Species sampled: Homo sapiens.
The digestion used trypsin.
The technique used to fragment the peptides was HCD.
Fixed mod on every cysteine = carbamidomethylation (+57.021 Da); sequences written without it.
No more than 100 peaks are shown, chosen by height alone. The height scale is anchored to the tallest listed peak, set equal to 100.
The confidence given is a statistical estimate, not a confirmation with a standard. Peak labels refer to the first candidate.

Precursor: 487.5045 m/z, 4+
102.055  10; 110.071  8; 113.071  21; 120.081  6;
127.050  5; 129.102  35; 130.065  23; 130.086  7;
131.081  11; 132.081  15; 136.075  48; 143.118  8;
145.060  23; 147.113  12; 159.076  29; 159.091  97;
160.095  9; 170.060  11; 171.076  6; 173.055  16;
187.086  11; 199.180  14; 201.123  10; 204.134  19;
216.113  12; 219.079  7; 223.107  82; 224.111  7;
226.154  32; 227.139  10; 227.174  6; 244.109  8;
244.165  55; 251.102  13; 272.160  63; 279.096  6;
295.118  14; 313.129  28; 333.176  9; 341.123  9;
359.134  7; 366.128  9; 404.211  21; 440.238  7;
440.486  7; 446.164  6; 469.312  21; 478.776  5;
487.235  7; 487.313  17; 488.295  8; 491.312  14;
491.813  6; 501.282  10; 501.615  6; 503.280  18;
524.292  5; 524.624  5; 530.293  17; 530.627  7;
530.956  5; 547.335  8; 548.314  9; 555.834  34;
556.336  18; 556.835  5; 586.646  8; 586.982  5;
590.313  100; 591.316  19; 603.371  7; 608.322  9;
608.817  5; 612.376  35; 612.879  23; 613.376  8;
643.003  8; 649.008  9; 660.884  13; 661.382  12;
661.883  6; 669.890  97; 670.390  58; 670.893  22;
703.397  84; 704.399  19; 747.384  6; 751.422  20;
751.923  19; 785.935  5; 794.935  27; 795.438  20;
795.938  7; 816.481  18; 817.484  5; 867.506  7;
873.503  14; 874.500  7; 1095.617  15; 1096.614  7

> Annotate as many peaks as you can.
102.055 -> E immonium | 129.102 -> y1-H2O | 130.086 -> y1-NH3 | 136.075 -> Y immonium | 145.060 -> a2 | 147.113 -> y1 | 159.091 -> W immonium | 160.095 -> W immonium+i | 173.055 -> b2 | 226.154 -> y2-H2O | 227.139 -> y2-NH3 | 244.165 -> y2 | 341.123 -> b3-H2O | 359.134 -> b3 | 366.128 -> internal-SYD | 446.164 -> b4 | 469.312 -> y4 | 491.312 -> y8^2 | 491.813 -> y8^2+i | 501.282 -> y12^3 | 501.615 -> y12^3+i | 530.293 -> y13^3 | 530.627 -> y13^3+i | 530.956 -> y13^3+2i | 555.834 -> y9^2 | 556.336 -> y9^2+i | 556.835 -> y9^2+2i | 603.371 -> y10-H2O^2 | 612.376 -> y10^2 | 612.879 -> y10^2+i | 613.376 -> y10^2+2i | 660.884 -> y11-H2O^2 | 661.382 -> y11-H2O^2+i | 661.883 -> y11-H2O^2+2i | 669.890 -> y11^2 | 670.390 -> y11^2+i | 670.893 -> y11^2+2i | 751.422 -> y12^2 | 751.923 -> y12^2+i | 785.935 -> y13-H2O^2 | 794.935 -> y13^2 | 795.438 -> y13^2+i | 795.938 -> y13^2+2i

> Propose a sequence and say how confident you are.
N[Deamidated]GWSYDIEERKVPKPK (confidence 98%)

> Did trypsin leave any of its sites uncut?
Missed after R10 and K11; count 2.

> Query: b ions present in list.
b2, b3 and b4.

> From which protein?
NADH dehydrogenase [ubiquinone] iron-sulfur protein 4, mitochondrial (NDUFS4, O43181), residues 141 to 156.

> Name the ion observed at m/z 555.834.
The annotation at m/z 555.834 is y9^2, which stands for the last 9 residues (EERKVPKPK), charge 2+.